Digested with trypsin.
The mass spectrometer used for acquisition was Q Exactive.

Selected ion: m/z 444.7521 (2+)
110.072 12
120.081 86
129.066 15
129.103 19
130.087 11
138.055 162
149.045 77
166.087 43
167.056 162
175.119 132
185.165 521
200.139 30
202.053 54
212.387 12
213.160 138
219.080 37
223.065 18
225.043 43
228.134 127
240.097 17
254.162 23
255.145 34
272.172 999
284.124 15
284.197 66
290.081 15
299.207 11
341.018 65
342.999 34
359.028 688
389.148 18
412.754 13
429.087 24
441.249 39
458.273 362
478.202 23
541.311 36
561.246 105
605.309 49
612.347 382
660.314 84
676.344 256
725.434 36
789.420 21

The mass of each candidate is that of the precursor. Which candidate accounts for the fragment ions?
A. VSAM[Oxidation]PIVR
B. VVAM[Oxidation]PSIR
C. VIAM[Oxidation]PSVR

Answer: C
Matches (b and y ions) = 2 for A, 2 for B and 6 for C.

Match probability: 99%
What each peak is: 185.165 [a2], 612.347 [y6-64], 458.273 [y4], 676.344 [y6], 213.160 [b2], 175.119 [y1], 284.197 [b3], 605.309 [y5], 441.249 [y4-17], 541.311 [y5-64], 725.434 [y7-64], 412.754 [parent-64^2]